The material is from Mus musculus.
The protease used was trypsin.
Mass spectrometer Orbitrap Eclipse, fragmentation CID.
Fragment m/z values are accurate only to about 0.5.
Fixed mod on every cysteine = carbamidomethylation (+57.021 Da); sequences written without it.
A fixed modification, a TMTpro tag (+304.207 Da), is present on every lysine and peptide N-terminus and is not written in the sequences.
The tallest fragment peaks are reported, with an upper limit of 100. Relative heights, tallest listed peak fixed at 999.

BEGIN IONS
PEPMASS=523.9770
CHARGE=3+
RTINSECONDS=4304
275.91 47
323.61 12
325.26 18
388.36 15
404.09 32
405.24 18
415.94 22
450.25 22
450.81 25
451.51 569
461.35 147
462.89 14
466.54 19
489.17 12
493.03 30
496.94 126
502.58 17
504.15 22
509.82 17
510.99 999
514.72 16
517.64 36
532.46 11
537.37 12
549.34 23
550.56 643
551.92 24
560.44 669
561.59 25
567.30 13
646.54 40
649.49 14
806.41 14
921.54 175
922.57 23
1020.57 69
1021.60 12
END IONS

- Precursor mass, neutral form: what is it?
  1568.909 Da, the result of (m/z minus 1.00728) times 3.

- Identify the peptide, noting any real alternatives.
  VIECDVVK
Estimated confidence: high, 99%

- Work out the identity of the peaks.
  y_1 (451.51) | y_2 (550.56) | y_2++ (275.91) | b_2 (517.64) | b_3 (646.54) | b_4++ (404.09) | b_5 (921.54) | b_5++ (461.35) | b_6 (1020.57) | b_6++ (510.99) | b_7++ (560.44) | b_5 M+1 (922.57) | b_6 M+1 (1021.60)

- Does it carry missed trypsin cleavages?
  There are none.

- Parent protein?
  RNA-binding protein 14 (Rbm14, Q8C2Q3), residues 105 to 112; it is shared, with other genes numbering 2.